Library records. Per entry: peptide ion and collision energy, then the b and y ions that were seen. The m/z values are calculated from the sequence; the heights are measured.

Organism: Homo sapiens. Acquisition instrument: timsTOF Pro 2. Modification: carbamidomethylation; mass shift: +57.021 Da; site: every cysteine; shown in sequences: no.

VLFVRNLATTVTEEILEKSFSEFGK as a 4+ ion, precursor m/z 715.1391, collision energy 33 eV
421.766	100	b7++
457.285	70	b8++
465.240	85	y8++
480.245	57	y4
567.277	41	y5
658.390	61	b12++
707.367	100	y12++
714.346	74	y6
729.441	30	b6
822.412	77	y14++
842.525	59	b7
913.562	37	b8
922.470	88	y16++
929.473	50	y8
972.994	55	y17++
1014.609	28	b9
1058.515	43	y9
1115.657	43	b10

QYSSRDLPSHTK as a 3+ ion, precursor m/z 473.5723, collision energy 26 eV
285.156	79	y5++
311.651	72	b5++
385.219	38	y3
399.211	58	y7++
472.251	57	y4
477.262	80	y8++
520.778	100	y9++
564.294	57	y10++
569.304	23	y5
586.278	6	b10++
636.802	60	b11++
645.826	57	y11++
682.388	74	y6
737.321	55	b6
1034.490	34	b9

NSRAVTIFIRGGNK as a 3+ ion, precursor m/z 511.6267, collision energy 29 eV
202.082	15	b2
215.114	14	b4++
261.156	1	y2
266.154	13	y5++
315.172	25	b6++
318.177	11	y3
322.696	19	y6++
358.183	13	b3
371.714	11	b7++
375.199	29	y4
396.230	30	y7++
429.220	14	b4
452.772	14	y8++
503.296	16	y9++
528.289	53	b5
531.300	19	y5
552.830	13	y10++
579.841	28	b10++
588.348	13	y11++
608.352	8	b11++
629.337	100	b6
636.862	6	b12++
644.384	57	y6
666.399	8	y12++
693.884	55	b13++
709.915	14	y13++
742.421	31	b7
791.452	71	y7
889.489	13	b8
904.536	23	y8
1002.573	8	b9
1005.584	12	y9
1104.652	2	y10
1158.674	10	b10

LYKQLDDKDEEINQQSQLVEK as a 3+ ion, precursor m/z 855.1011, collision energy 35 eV
375.224	66	y3
381.213	42	b6++
689.330	93	b11++
703.398	72	y6
745.872	100	b12++
802.894	93	b13++
831.457	75	y7
844.429	86	y14++
1073.559	84	y9
1490.737	35	b12

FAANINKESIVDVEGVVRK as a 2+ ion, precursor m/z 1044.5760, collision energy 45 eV
404.193	100	b4
558.372	61	y5
759.415	54	b7
1000.579	57	y9
1329.737	56	y12

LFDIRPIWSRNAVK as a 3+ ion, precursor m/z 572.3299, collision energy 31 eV
294.185	15	y5++
371.716	19	b6++
376.187	23	b3
489.271	20	b4
535.809	22	y9++
645.372	13	b5
670.401	27	y11++
674.394	27	y6
699.886	18	b11++
727.915	40	y12++
735.404	17	b12++
784.938	2	b13++
801.449	100	y13++
855.509	14	b7
860.474	10	y7
973.558	11	y8
1070.611	15	y9
1469.801	11	b12

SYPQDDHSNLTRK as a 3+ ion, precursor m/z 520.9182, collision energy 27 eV
485.757	56	y8++
543.270	26	y9++
607.300	88	y10++
631.389	23	y5
655.826	100	y11++
718.421	39	y6
855.480	27	y7
1085.533	26	y9

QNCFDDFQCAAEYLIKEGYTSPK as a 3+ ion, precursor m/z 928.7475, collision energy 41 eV
243.109	69	b2
331.198	65	y3
403.139	53	b3
432.245	40	y4
455.237	71	y8++
595.309	35	y5
649.853	53	y11++
652.330	66	y6
665.235	62	b5
780.262	38	b6
781.373	29	y7
785.412	62	y14++
865.427	55	y15++
909.468	33	y8
929.456	91	y16++
1002.990	53	y17++
1022.552	29	y9
1060.504	30	y18++
1118.017	78	y19++
1135.636	16	y10
1191.552	60	y20++
1271.567	100	y21++
1328.588	41	y22++
1427.742	43	y12
1486.536	7	b12

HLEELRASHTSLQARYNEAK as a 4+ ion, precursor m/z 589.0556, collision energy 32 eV
468.749	72	b8++
509.235	27	b4
537.278	81	b9++
590.309	100	y10++
622.320	33	b5
631.318	56	b11++
979.496	52	y8
1052.032	35	y18++
1092.580	27	y9
1179.612	23	y10
1261.628	32	b11

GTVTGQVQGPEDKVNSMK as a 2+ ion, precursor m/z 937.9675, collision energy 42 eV
359.193	100	b4
643.341	61	b7
706.392	55	y6
771.400	58	b8
1047.514	24	y9
1104.535	33	y10
1331.662	27	y12

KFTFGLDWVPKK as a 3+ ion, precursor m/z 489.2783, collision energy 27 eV
275.208	51	y2
329.208	52	y5++
347.700	50	b6++
372.261	100	y3
377.218	8	b3
386.721	54	y6++
443.263	36	y7++
471.329	46	y4
498.253	18	b8++
524.287	45	b4
545.308	41	y9++
581.308	69	b5
595.832	48	y10++
657.408	83	y5
694.392	36	b6
772.435	35	y6
809.419	71	b7
885.519	18	y7
942.541	24	y8
995.499	66	b8
1089.609	33	y9
1094.567	4	b9